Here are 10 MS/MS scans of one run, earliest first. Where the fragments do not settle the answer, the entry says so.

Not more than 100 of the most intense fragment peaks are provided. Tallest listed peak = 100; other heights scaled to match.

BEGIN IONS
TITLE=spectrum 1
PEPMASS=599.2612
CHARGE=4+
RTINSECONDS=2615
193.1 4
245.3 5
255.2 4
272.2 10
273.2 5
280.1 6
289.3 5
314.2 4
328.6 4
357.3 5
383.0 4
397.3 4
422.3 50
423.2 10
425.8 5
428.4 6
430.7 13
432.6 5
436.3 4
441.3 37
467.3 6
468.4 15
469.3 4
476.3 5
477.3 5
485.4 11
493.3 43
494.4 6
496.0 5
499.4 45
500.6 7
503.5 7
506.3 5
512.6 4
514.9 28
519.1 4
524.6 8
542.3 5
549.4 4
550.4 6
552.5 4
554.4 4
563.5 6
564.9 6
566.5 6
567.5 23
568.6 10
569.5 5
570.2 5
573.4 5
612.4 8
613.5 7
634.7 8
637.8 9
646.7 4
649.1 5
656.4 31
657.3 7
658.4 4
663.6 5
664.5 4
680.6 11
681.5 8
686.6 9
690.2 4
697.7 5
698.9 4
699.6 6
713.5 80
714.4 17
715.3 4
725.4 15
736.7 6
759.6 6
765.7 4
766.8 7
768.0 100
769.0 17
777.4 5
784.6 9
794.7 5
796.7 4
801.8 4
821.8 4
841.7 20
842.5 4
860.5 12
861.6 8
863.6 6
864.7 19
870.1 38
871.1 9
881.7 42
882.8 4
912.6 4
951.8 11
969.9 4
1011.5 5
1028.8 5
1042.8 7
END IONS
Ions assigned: 422.3 is y4; 493.3 is y5; 656.4 is y6; 713.5 is y7; 860.5 is y8; 430.7 is y8 2+; 881.7 is y15 2+; 637.8 is b11 2+; 686.6 is b12 2+; 768.0 is b13 2+; 841.7 is b14 2+; 870.1 is b15 2+; 951.8 is b16 2+; 476.3 is y5-NH3; 423.2 is y4 iso1; 494.4 is y5 iso1; 657.3 is y6 iso1; 714.4 is y7 iso1; 861.6 is y8 iso1
Ranking:
  GTDKC[Carbamidomethyl]AC[Carbamidomethyl]SNHE[Methyl]PYFGYAGAFK (45%)
  GTD[Methyl]KC[Carbamidomethyl]AC[Carbamidomethyl]SNHEPYFGYAGAFK (20%)
  GTDK[Methyl]C[Carbamidomethyl]AC[Carbamidomethyl]SNHEPYFGYAGAFK (15%)

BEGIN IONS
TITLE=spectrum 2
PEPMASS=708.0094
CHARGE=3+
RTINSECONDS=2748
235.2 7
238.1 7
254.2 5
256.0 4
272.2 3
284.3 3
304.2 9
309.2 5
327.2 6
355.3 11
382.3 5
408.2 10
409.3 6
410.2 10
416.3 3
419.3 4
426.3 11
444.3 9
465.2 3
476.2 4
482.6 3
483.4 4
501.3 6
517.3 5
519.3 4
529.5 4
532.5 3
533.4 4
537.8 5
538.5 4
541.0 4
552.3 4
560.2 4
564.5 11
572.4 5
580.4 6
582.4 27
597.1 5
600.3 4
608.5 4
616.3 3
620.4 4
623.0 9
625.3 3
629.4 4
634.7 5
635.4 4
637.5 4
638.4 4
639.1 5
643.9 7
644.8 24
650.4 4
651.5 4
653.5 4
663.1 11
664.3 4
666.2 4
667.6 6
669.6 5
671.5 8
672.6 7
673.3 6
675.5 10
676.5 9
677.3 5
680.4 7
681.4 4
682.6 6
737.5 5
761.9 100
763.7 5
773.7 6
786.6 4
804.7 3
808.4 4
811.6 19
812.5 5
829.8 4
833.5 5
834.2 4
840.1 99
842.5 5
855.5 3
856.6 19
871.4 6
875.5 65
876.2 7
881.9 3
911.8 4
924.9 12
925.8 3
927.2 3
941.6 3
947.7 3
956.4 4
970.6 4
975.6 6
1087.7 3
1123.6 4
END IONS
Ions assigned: 808.4 is y7; 1123.6 is y9; 761.9 is y12 2+; 811.6 is y13 2+; 840.1 is y14 2+; 875.5 is y15 2+; 924.9 is y16 2+; 444.3 is b5; 501.3 is b6; 600.3 is b7; 871.4 is b9; 644.8 is y17-H2O 3+; 355.3 is b4-H2O; 426.3 is b5-H2O; 582.4 is b7-H2O
Ranking:
  ATTVAGVPC[Propionamide]QEWAAQEPHR (70%)

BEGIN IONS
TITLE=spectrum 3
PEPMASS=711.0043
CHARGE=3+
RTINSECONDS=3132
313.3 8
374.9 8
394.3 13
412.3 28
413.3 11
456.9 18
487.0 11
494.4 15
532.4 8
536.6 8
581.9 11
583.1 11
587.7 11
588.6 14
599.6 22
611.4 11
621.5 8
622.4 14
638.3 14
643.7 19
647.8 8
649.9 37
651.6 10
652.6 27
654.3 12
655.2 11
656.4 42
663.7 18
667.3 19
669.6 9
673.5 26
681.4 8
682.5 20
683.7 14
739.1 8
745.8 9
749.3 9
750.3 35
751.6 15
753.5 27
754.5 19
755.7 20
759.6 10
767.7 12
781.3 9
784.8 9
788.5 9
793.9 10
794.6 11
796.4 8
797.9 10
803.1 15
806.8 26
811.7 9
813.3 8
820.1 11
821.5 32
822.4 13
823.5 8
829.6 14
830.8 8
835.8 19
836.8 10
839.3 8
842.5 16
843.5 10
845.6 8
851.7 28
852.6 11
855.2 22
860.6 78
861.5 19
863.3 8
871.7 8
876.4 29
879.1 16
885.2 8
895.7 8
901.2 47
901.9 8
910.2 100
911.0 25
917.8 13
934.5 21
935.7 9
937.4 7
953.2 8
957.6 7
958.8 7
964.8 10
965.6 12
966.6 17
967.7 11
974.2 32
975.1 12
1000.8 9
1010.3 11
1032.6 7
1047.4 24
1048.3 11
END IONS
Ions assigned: none
Ranking: unidentified

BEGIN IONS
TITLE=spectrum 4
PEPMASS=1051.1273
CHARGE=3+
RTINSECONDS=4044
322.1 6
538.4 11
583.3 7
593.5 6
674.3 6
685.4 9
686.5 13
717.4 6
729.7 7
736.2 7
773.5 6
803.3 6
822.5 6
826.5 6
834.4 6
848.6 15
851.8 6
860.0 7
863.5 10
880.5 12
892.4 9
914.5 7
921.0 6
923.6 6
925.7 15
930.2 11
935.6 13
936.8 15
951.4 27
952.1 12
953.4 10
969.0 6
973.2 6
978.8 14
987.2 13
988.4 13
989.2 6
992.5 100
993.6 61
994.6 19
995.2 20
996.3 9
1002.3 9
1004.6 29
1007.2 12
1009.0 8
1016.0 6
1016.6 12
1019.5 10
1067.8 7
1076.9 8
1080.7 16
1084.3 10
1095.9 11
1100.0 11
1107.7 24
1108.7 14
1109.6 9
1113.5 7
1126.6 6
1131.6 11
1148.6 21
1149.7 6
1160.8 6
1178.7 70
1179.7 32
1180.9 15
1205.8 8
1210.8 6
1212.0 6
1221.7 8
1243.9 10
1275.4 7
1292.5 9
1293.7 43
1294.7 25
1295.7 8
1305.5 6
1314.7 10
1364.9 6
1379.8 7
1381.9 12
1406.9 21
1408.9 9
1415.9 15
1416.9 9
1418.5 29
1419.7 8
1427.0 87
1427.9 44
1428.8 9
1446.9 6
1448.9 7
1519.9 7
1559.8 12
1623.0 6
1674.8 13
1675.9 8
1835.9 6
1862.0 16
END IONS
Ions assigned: none
Ranking: no peptide assigned

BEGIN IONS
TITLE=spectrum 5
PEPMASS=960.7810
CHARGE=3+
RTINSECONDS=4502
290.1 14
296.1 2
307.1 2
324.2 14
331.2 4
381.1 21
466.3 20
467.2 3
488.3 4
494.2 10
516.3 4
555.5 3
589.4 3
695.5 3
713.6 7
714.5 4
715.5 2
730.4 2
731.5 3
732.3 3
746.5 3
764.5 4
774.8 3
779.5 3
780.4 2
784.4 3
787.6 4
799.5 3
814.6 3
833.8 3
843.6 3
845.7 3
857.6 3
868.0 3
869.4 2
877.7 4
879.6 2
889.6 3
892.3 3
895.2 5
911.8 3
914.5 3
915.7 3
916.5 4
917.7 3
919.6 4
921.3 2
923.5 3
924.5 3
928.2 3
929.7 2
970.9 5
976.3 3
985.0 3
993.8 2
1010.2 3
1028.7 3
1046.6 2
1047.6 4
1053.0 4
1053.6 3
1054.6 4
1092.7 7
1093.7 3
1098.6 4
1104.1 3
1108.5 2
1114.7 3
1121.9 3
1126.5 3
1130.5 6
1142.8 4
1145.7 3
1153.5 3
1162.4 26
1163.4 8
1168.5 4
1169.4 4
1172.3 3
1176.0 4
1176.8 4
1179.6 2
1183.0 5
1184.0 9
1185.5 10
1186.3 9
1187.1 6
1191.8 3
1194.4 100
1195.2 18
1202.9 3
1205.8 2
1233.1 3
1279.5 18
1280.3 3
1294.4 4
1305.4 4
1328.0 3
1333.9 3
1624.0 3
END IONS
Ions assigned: 764.5 is y7; 877.7 is y8; 1092.7 is y10; 1205.8 is y11; 1333.9 is y12; 1145.7 is y20 2+; 1194.4 is y21 2+; 1279.5 is y23 2+; 324.2 is b2; 381.1 is b3; 494.2 is b4; 1126.5 is b9; 466.3 is a4; 1185.5 is y21-H2O 2+ or y21-NH3 2+; 1093.7 is y10 iso1
Ranking:
  YC[Carbamidomethyl]GIPGEYWLGNDKISQLTNM[Oxidation]GPTK, carrying a sodium ion in place of a proton (+21.982 Da) at an undetermined site (40%)

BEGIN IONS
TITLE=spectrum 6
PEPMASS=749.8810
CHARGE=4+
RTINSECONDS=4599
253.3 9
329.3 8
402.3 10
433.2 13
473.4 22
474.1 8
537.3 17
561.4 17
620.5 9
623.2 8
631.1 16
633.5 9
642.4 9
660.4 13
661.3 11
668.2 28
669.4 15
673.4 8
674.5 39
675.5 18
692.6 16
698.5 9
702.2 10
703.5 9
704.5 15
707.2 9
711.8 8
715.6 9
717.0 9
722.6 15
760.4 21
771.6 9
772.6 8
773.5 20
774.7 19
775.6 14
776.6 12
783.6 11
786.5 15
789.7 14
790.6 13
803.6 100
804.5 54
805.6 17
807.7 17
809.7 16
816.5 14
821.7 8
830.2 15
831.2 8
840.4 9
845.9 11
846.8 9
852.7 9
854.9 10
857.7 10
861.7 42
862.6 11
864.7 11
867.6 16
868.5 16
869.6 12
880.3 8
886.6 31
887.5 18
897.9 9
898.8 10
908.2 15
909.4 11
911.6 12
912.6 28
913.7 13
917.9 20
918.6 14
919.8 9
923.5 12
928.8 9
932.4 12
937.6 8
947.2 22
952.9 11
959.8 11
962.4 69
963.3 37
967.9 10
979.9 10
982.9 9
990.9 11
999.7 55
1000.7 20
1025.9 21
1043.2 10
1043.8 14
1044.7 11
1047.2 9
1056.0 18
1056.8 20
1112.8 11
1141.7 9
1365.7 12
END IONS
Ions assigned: 783.6 is y6; 912.6 is y7; 1141.7 is y9; 1365.7 is y11; 803.6 is y13 2+; 861.7 is y14 2+; 1112.8 is y18 2+; 660.4 is b6; 773.5 is b7; 886.6 is b8; 816.5 is b14 2+; 928.8 is b16 2+; 1043.2 is b18 2+; 868.5 is b8-H2O; 999.7 is y16 2+ or b9; 869.6 is b8-H2O iso1; 887.5 is b8 iso1; 913.7 is y7 iso1
Ranking:
  DSNKNTLIIYLDKISHTQEDC[Propionamide]LSFK (70%)

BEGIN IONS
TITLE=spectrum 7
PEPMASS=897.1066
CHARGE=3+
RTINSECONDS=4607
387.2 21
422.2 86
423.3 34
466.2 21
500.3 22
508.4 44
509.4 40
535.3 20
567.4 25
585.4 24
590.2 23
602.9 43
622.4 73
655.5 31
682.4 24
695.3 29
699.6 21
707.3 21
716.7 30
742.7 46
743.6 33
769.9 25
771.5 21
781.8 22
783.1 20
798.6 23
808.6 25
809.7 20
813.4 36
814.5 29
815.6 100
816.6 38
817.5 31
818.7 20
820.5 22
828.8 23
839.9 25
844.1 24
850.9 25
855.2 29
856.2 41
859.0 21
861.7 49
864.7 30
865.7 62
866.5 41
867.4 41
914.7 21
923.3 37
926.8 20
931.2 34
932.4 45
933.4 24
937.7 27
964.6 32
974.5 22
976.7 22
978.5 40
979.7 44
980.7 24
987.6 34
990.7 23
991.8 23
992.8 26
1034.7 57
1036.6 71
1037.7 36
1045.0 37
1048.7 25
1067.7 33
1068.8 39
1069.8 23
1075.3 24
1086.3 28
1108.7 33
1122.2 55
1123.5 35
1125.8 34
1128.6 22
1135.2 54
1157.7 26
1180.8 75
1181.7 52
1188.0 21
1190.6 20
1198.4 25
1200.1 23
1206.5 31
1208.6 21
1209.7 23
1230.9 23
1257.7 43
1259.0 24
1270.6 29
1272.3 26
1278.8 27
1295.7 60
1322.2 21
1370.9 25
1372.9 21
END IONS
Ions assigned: 422.2 is y3; 622.4 is y5; 808.6 is y6; 865.7 is y7; 979.7 is y8; 1036.6 is y9; 1123.5 is y10; 1180.8 is y11; 1295.7 is y12; 987.6 is y17 2+; 716.7 is b6; 815.6 is b7; 978.5 is b8; 856.2 is b15 2+; 1034.7 is b18 2+; 1272.3 is b22 2+; 585.4 is b5-H2O; 699.6 is b6-NH3; 798.6 is b7-NH3; 423.3 is y3 iso1; 816.6 is b7 iso1; 866.5 is y7 iso1; 980.7 is y8 iso1; 1037.7 is y9 iso1
Ranking:
  AKQQFLVYC[Propionamide]EIDGSGNGWTVFQK (70%)

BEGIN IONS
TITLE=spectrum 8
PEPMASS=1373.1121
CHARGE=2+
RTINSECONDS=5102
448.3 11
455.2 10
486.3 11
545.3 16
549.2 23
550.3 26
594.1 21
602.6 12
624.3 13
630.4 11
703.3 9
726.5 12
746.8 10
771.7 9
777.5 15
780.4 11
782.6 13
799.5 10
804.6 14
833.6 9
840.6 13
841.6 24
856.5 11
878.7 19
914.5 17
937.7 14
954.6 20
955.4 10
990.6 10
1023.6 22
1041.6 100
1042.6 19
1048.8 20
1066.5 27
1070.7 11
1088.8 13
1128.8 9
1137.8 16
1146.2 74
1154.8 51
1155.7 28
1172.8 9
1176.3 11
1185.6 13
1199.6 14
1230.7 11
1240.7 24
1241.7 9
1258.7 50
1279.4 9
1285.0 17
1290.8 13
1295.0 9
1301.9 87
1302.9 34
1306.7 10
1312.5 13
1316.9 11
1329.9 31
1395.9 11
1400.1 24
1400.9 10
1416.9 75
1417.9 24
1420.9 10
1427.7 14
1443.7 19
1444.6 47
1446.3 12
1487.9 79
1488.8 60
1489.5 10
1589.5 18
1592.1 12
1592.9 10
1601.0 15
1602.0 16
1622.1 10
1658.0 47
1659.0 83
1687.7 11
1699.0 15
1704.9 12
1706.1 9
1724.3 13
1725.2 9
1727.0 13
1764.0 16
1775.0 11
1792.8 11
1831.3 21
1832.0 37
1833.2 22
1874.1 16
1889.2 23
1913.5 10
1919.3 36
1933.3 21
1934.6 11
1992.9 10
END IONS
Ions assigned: 448.3 is y4; 840.6 is y7; 954.6 is y8; 1041.6 is y9; 1154.8 is y10; 1301.9 is y11; 1416.9 is y12; 1487.9 is y13; 1601.0 is y14; 1658.0 is y15; 1919.3 is y17; 1146.2 is y20 2+; 455.2 is b4; 726.5 is b6; 1088.8 is b9; 1258.7 is b11; 1329.9 is b12; 1444.6 is b13; 1704.9 is b15; 937.7 is y8-NH3; 1023.6 is y9-H2O; 1070.7 is b9-H2O; 1240.7 is b11-H2O; 799.5 is a7; 1230.7 is a11; 1042.6 is y9 iso1; 1155.7 is y10 iso1; 1241.7 is b11-H2O iso1; 1302.9 is y11 iso1; 1417.9 is y12 iso1; 1488.8 is y13 iso1; 1602.0 is y14 iso1; 1706.1 is b15 iso1
Ranking:
  FGSYC[Propionamide]PTTC[Carbamidomethyl]GIADFLSNYQTSVDK (70%)

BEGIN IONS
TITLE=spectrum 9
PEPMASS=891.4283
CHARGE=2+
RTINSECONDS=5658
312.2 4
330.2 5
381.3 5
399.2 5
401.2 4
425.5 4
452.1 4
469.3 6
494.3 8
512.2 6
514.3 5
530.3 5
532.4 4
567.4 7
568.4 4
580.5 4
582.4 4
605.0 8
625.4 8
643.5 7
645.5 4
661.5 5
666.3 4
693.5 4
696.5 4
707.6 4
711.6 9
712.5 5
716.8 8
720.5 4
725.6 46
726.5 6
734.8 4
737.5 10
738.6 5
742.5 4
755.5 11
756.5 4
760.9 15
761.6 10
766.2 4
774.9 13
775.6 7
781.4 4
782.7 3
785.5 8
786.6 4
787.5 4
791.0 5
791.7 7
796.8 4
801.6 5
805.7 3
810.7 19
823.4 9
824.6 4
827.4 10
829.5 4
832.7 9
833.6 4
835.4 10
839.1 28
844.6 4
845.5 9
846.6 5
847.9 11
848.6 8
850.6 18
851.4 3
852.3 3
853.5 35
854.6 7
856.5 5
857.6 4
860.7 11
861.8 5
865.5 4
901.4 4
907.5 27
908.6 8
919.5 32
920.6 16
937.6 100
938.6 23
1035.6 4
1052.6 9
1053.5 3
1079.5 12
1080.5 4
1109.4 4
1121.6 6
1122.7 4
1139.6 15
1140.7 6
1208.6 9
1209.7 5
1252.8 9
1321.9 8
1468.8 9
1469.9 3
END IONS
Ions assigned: 937.6 is y9; 1052.6 is y10; 1139.6 is y11; 1252.8 is y12; 1468.8 is y14; 643.5 is b6; 845.5 is b8; 1208.6 is b11; 1321.9 is b12; 823.4 is y8-NH3; 919.5 is y9-H2O; 1035.6 is y10-NH3; 1121.6 is y11-H2O; 625.4 is b6-H2O; 824.6 is y8-NH3 iso1; 846.6 is b8 iso1; 938.6 is y9 iso1; 1053.5 is y10 iso1; 1140.7 is y11 iso1; 1209.7 is b11 iso1; 1469.9 is y14 iso1
Ranking:
  SLLSELSDPVELQVAGS with a calcium ion in place of two protons (+37.947 Da); the site is not settled (90%)

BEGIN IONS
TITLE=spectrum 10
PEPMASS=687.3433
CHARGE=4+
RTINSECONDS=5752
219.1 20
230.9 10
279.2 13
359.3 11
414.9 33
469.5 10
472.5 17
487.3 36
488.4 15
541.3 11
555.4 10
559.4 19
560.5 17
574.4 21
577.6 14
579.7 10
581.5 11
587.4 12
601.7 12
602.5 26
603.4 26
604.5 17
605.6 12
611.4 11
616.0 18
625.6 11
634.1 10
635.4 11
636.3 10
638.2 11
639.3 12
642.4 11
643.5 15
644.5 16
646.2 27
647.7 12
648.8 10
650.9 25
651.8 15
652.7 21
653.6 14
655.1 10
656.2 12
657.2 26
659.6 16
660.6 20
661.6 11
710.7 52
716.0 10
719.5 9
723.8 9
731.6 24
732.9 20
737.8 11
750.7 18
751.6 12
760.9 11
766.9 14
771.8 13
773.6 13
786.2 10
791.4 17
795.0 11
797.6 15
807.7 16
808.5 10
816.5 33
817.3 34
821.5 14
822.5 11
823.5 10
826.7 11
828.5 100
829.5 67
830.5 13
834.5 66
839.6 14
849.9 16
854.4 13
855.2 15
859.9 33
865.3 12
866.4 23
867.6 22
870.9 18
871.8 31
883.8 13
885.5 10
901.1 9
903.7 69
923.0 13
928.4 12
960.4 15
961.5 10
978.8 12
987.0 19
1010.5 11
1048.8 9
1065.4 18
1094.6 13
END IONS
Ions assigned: 359.3 is y3; 487.3 is y4; 602.5 is y5; 731.6 is y6; 828.5 is y7; 414.9 is y7 2+; 710.7 is y12 2+; 766.9 is y13 2+; 816.5 is y14 2+; 866.4 is y15 2+; 987.0 is y17 2+; 1065.4 is y19 2+; 797.6 is b14 2+; 960.4 is b17 2+; 885.5 is b8-H2O; 903.7 is b16 2+ or b8; 488.4 is y4 iso1; 829.5 is y7 iso1
Ranking:
  M[Oxidation]VEEIGVELVVLDLPDLPEDQLAR, carrying a calcium ion in place of two protons (+37.947 Da) at an undetermined site (90%)

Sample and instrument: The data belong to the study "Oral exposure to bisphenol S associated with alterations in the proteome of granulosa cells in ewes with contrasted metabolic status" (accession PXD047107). Organism(s): Ovis aries. The study examines how chronic oral bisphenol S exposure (0 or 50 µg/kg/day) affects the granulosa cell proteome of ewes on restricted or well-fed diets, in a 2x2 design with 4 pooled biological replicates per group. Granulosa cells lysed in SDS buffer; 50 µg protein run on SDS-PAGE, cut into 4 strips, in-gel reduced, alkylated, trypsin digested, C18 cleaned; nanoLC (C18, 90 min gradient) on LTQ Orbitrap Velos Pro, positive DDA top-20 CID. Digestion protease: trypsin. Measured on LTQ Orbitrap Velos. Low-resolution MS/MS; allow 0.5 m/z on fragment masses.